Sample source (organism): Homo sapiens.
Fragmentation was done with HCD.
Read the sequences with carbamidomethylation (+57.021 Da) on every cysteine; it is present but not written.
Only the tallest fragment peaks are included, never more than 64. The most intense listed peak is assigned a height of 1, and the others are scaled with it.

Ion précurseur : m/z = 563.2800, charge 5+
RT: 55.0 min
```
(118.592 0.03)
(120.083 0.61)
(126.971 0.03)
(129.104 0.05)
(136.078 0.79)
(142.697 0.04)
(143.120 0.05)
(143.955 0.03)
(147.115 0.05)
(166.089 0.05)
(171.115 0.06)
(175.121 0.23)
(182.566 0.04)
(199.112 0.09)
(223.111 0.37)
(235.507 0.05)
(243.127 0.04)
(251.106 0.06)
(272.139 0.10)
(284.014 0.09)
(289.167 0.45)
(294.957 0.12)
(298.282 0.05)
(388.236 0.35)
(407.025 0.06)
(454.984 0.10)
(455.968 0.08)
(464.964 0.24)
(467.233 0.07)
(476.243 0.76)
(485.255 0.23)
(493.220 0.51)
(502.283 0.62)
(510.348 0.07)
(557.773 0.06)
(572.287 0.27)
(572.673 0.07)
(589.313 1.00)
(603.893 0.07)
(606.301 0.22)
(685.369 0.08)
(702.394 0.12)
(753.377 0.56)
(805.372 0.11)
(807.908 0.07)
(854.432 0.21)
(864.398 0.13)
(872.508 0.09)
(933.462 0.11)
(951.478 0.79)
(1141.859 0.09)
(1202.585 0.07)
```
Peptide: LTVDGFTDPSNSERFCLGLLSNVNR isolated at M+1
Conf.: weak
Alternative assignments: LTVDGFTDPSN[+0.9840]SERFCLGLLSNVNR [very weak]
The 1 Da shift has two readings: isotope or deamidation.
Taxon: Homo sapiens
Interpreted peaks under the best match:
```
(118.592 0.03) "n/a"
(120.083 0.61) "immonium F"
(126.971 0.03) "n/a"
(129.104 0.05) "n/a"
(136.078 0.79) "n/a"
(142.697 0.04) "n/a"
(143.120 0.05) "LG-CO internal"
(143.955 0.03) "n/a"
(147.115 0.05) "n/a"
(166.089 0.05) "n/a"
(171.115 0.06) "LG internal"
(175.121 0.23) "y1"
(182.566 0.04) "n/a"
(199.112 0.09) "n/a"
(223.111 0.37) "n/a"
(235.507 0.05) "n/a"
(243.127 0.04) "y4-NH3 2+"
(251.106 0.06) "n/a"
(272.139 0.10) "y2-NH3"
(284.014 0.09) "n/a"
(289.167 0.45) "y2"
(294.957 0.12) "n/a"
(298.282 0.05) "n/a"
(388.236 0.35) "y3"
(407.025 0.06) "n/a"
(454.984 0.10) "n/a"
(455.968 0.08) "n/a"
(464.964 0.24) "n/a"
(467.233 0.07) "n/a"
(476.243 0.76) "n/a"
(485.255 0.23) "y4-NH3"
(493.220 0.51) "n/a"
(502.283 0.62) "y4"
(510.348 0.07) "n/a"
(557.773 0.06) "n/a"
(572.287 0.27) "y5-NH3"
(572.673 0.07) "n/a"
(589.313 1.00) "y5"
(603.893 0.07) "n/a"
(606.301 0.22) "n/a"
(685.369 0.08) "y6-NH3"
(702.394 0.12) "y6"
(753.377 0.56) "n/a"
(805.372 0.11) "n/a"
(807.908 0.07) "n/a"
(854.432 0.21) "n/a"
(864.398 0.13) "n/a"
(872.508 0.09) "y8"
(933.462 0.11) "n/a"
(951.478 0.79) "n/a"
(1141.859 0.09) "n/a"
(1202.585 0.07) "n/a"
```